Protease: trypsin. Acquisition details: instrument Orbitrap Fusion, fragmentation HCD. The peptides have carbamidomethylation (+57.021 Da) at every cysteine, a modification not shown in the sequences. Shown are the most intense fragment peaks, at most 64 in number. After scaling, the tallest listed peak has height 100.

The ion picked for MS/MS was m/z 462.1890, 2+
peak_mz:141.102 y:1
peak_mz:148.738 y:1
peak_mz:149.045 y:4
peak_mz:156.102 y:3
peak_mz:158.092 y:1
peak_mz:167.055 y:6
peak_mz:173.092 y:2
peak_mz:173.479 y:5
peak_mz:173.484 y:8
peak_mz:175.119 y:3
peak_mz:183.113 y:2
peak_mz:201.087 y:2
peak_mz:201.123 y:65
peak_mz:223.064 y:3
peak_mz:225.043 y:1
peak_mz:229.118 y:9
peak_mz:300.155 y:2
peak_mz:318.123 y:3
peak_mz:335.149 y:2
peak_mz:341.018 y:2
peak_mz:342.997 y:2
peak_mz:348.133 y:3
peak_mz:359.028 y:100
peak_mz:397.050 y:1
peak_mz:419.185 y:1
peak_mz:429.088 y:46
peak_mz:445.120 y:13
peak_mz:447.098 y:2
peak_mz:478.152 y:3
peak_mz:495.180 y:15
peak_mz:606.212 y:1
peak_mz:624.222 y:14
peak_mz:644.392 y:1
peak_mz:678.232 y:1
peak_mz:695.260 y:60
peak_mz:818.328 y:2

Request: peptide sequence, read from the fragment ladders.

Precursor neutral mass is 922.363 Da (m/z 462.1890, charge state 2+).

Here is the y series, read from the C-terminus and starting from water plus a proton (19.018):
y1 175.119: +156.101 = R
y2 335.149: +160.030 = C(+57.02)
y3 495.180: +160.031 = C(+57.02)
y4 624.222: +129.042 = E
y5 695.260: +71.038 = A
MH+ exceeds the last y ion by 228.11, corresponding to a mass that would fit D + L/I, or E + V, or M + P

Series: b; read from: N-terminus; start: a proton (1.007):
b2 229.118: +228.111 = a mass that would fit D + L/I, or E + V, or M + P
b3 300.155: +71.037 = A

The steps fix [gap 228.111]AECCR, where a mass stands for residues that they leave open.

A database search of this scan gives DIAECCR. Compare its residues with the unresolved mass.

DI weighs 228.111, for the gap of 228.111.
The whole peptide comes to 922.364 Da, against 922.363 measured.

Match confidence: secure, 99%
Fragment assignments:
158.092  y1-NH3
173.092  int. AE-CO
175.119  y1
201.087  int. AE
201.123  a2
229.118  b2
300.155  b3
318.123  y2-NH3
335.149  y2
348.133  y5^2+
478.152  y3-NH3
495.180  y3
606.212  y4-H2O
624.222  y4
678.232  y5-NH3
695.260  y5